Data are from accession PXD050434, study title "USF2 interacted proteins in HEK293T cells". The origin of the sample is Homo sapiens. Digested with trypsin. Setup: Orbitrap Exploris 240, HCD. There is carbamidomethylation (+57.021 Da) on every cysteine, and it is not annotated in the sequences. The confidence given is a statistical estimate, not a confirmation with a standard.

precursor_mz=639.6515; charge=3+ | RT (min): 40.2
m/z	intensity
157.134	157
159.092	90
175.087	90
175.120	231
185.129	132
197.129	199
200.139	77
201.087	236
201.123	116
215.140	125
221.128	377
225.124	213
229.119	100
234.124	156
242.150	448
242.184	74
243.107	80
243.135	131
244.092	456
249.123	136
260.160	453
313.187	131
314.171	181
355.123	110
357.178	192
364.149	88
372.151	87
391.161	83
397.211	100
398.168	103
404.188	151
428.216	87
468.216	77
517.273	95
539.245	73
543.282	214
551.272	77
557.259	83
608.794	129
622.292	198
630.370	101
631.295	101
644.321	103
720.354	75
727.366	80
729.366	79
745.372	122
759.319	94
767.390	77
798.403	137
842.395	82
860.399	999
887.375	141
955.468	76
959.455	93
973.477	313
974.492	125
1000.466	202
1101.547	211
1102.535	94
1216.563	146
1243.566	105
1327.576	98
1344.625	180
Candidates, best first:
  KLDGETTDLQDQIAELQ | near certain
Mods: none | Precursor mass error: -2.5 ppm | Source protein: Myosin-10 (MYH10, P35580) | Residues: 1059-1075 | Organism: Homo sapiens | Measured neutral mass: 1915.933 Da | Cleavage: one end was not made by the enzyme | Stretches of unproven order: K1-L2, D3-E5, A14-E15, L16-Q17
Ions assigned:
  242.150 y2-H2O
  242.184 b2
  243.135 y2-NH3
  260.160 y2
  313.187 int(QIA)
  314.171 int(IAE)
  357.178 int(DLQ)
  372.151 int(QDQ)
  397.211 b4-NH3
  428.216 int(DQIA)
  543.282 b5
  551.272 b10^2+
  608.794 b11^2+
  644.321 b6
  720.354 b13-H2O^2+
  727.366 b7-H2O
  729.366 b13^2+
  745.372 b7
  798.403 y7-H2O
  842.395 b8-H2O
  860.399 b8
  955.468 b9-H2O
  973.477 b9
  1101.547 b10
  1216.563 b11
  1327.576 b12-NH3
  1344.625 b12